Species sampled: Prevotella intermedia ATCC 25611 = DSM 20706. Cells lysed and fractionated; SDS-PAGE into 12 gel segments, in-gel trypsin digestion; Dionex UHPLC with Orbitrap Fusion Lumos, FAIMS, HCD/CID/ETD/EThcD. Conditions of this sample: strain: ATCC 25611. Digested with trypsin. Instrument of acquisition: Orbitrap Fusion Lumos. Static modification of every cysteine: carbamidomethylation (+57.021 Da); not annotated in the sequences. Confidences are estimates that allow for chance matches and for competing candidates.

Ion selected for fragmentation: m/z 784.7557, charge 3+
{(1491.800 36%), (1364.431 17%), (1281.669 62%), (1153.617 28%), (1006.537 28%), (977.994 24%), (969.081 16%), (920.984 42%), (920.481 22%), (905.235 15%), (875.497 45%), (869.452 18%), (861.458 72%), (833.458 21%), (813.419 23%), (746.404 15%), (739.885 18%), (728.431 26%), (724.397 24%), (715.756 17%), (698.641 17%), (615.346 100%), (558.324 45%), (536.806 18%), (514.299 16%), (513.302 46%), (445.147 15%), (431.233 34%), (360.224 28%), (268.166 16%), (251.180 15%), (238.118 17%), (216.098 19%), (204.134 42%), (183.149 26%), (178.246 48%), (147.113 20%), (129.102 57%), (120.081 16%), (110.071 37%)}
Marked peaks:
mz,ion
615.346,y7
861.458,b8
1281.669,y13
129.102,a2
513.302,b5
875.497,y9
558.324,y6
204.134,y2
920.984,y18++ M+1
110.071,Imm-H
1491.800,y15
431.233,b8++
1006.537,y10
360.224,y4
728.431,y8
977.994,y19++
724.397,b7
920.481,y18++
833.458,a8
147.113,y1
869.452,b16++
268.166,int(PIG)
120.081,Imm-F
746.404,y15++
Top hit: VGLKDPNHPIGAFMFLGPTGVGK
Reliability: confident
Not ruled out: n/a
Formula: C109H170N28O28S
Share of listed intensity explained: 73%
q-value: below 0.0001
Precursor neutral mass: 2351.245 Da
Order not fixed by the main ion series: V1-K4, P6-N7, P9-I10, G11-F13, P18-T19, G20-V21